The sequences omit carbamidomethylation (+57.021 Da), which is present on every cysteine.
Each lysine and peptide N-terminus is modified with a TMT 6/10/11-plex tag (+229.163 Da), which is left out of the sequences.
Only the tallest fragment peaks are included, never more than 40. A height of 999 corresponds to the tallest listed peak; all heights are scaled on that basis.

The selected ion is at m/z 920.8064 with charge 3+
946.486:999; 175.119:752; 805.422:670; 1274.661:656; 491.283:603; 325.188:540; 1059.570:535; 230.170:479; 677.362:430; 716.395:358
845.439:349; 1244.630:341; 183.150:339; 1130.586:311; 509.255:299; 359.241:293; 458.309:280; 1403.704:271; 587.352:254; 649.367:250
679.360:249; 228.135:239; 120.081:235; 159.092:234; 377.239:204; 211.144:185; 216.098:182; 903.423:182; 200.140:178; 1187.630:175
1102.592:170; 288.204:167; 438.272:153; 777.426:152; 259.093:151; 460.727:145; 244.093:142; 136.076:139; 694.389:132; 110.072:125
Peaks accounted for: 175.119 [y1+]; 288.204 [y2+]; 359.241 [y3+]; 458.309 [y4+]; 587.352 [y5+]; 716.395 [y6+]; 845.439 [y7+]; 946.486 [y8+]; 1059.570 [y9+]; 1187.630 [y10+]; 1274.661 [y11+]; 1403.704 [y12+]; 377.239 [b1+]; 491.283 [b2+]; 677.362 [b3+]; 805.422 [b4+]; 1130.586 [b7+]; 1244.630 [b8+]; 903.423 [b5-NH3+]; 649.367 [a3+]; 777.426 [a4+]; 1102.592 [a7+]; 183.150 [int. PL-CO]; 200.140 [int. LN-CO]; 211.144 [int. PL]; 216.098 [int. SQ]; 228.135 [int. LN]; 244.093 [int. QD]; 259.093 [int. EE]; 325.188 [int. PLN]; 438.272 [int. PLNL]; 120.081 [imm. F]; 159.092 [imm. W]; 230.170 [intact tag]
ID: FNWQDPLNLESQLTEEEVAIR (almost certain)
Calculated mass: 2759.3969 Da
Precursor mass error: +0.2 ppm
Bond coverage: 18 of 20
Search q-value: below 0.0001
Protein: glutaryl-CoA dehydrogenase (ETF) (152078_at, Q9VMC6)
Position in protein: 29-49
Residues whose order the peaks leave open: D5-L7

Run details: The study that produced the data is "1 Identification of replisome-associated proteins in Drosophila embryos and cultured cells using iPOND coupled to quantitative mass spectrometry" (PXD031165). The biological material was derived from Drosophila melanogaster. Sample details: extract: iPOND streptavidin pull-down of EdU-labelled nascent chromatin; multiplexed conditions: EdU pulse and thymidine chase replicates. Protease for the digest: trypsin. The technique used to fragment the peptides was HCD.